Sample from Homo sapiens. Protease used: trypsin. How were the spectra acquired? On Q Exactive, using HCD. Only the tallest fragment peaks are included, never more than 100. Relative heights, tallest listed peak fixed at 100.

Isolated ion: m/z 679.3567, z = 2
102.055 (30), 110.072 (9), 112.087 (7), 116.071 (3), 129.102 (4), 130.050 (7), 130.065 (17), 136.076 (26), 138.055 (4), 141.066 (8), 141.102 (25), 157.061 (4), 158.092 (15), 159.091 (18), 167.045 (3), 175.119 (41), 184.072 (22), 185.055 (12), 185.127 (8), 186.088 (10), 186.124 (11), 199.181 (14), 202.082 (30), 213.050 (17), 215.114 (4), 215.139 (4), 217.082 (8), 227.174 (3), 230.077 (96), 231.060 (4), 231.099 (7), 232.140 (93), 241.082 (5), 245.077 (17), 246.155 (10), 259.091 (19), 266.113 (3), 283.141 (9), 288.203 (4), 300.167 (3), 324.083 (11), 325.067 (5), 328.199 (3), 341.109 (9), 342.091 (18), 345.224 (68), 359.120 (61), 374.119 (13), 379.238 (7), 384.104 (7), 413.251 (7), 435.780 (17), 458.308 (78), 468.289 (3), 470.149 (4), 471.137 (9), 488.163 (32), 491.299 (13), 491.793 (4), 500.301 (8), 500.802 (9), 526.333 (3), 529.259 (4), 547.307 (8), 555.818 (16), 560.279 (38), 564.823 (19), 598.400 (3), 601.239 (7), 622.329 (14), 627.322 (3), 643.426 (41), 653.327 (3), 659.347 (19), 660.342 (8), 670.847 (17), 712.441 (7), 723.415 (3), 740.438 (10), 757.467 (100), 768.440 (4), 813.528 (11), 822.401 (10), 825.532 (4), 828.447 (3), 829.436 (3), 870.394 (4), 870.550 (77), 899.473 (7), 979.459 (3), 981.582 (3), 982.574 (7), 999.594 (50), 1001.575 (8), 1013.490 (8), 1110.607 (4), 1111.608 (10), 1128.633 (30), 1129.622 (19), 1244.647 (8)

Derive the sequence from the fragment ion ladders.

Precursor at m/z 679.3567 and 2+, hence neutral mass 1356.699 Da.

y series, read from the C-terminus, starting from water plus a proton (19.018):
y1 175.119: +156.101 = R
y2 232.140: +57.021 = G
y3 345.224: +113.084 = L/I
y4 458.308: +113.084 = L/I
y5 643.426: +185.118 = K(+57.02)
y6 757.467: +114.041 = N
y7 870.550: +113.083 = L/I
y8 999.594: +129.044 = E
y9 1128.633: +129.039 = E
Whole peptide (MH+) minus the last y ion: 229.07 = maybe D + N; order not shown

For the b series, read from the N-terminus and start from a proton (1.007):
b2 230.077: +229.070 = maybe D + N; order not shown
b3 359.120: +129.043 = E
b4 488.163: +129.043 = E
b ion 1013.490: +525.327 = a gap, left open
From the last b ion to the whole peptide (MH+ - H2O): 326.21 = a gap, left open

Putting the steps together: <gap 229.070>EELNK[Carbamidomethyl]LLGR. This is not a full sequence. L = Leu or Ile.

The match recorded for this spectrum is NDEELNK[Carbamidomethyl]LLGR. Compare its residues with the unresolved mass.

229.070 = ND (calculated 229.070)
Total: 1356.700 Da calculated, 1356.699 Da from the precursor.

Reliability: high, 90%
Peak identities: 102.055 Imm-E, 112.087 Imm-R-NH3, 158.092 y1-NH3, 175.119 y1, 199.181 int. LL-CO, 202.082 a2, 213.050 b2-NH3, 215.114 y2-NH3, 217.082 int. DE-CO, 227.174 int. LL, 230.077 b2, 231.099 int. EE-CO, 232.140 y2, 241.082 int. EE-H2O, 245.077 int. DE, 259.091 int. EE, 300.167 int. NK[Carbamidomethyl], 328.199 y3-NH3, 341.109 b3-H2O, 342.091 b3-NH3, 345.224 y3, 359.120 b3, 374.119 int. DEE, 379.238 y6^2+, 413.251 int. LNK[Carbamidomethyl], 435.780 y7^2+, 458.308 y4, 470.149 b4-H2O, 471.137 b4-NH3, 488.163 b4, 491.299 y8-H2O^2+, 491.793 y8-NH3^2+, 500.301 y8^2+, 500.802 y8^2+ M+1, 526.333 int. LNK[Carbamidomethyl]L, 555.818 y9-H2O^2+, 564.823 y9^2+, 643.426 y5, 670.847 precursor-NH3^2+, 740.438 y6-NH3, 757.467 y6, 870.550 y7, 981.582 y8-H2O, 982.574 y8-NH3, 999.594 y8, 1013.490 b8, 1111.608 y9-NH3, 1128.633 y9